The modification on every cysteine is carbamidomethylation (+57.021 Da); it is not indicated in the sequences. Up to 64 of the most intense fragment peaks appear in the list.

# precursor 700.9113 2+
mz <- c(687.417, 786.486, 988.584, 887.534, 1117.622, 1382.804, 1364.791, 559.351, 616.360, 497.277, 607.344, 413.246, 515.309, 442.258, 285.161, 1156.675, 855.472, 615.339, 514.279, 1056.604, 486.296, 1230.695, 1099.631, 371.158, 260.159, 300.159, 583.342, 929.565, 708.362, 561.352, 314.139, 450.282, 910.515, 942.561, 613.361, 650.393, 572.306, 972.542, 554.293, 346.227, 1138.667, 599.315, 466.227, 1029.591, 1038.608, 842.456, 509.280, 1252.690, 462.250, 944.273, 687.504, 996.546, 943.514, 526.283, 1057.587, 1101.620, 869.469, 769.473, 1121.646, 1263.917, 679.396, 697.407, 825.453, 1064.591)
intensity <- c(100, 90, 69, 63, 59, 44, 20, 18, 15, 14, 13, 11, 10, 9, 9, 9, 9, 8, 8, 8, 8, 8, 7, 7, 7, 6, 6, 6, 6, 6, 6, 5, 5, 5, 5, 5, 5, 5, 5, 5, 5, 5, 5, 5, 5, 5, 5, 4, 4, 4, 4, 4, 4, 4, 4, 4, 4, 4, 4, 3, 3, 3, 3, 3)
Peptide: GLLETTVQK[hydroxyisobutyryl]VAR, probability 90%
Mods: hydroxyisobutyrylation on K9
Elemental formula: C61H109N17O20
Error: +3.3 ppm
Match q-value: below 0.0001
From protein: U4/U6.U5 tri-snRNP-associated protein 1 (Sart1, Q9Z315)
Protein positions: 655-666
Neutral mass: 1399.808 Da
Stretches of unproven order: G1-L2, V10-R12
Fragment matches: 559.35 y4+, 687.42 y5+, 786.49 y6+, 887.53 y7+, 988.58 y8+, 1117.62 y9+, 1230.70 y10+, 413.25 b4+, 514.28 b5+, 615.34 b6+, 842.46 b8+, 1056.60 b9+, 1099.63 y9-H2O+, 607.34 y10-NH3++, 486.30 a5+

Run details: Biological source: Mus musculus. Sample details: material: kidney. The digestion used trypsin. Instrument | timsTOF Pro. These are deconvoluted peaks, so an ion of higher charge, the precursor included, can appear at its 1+ m/z.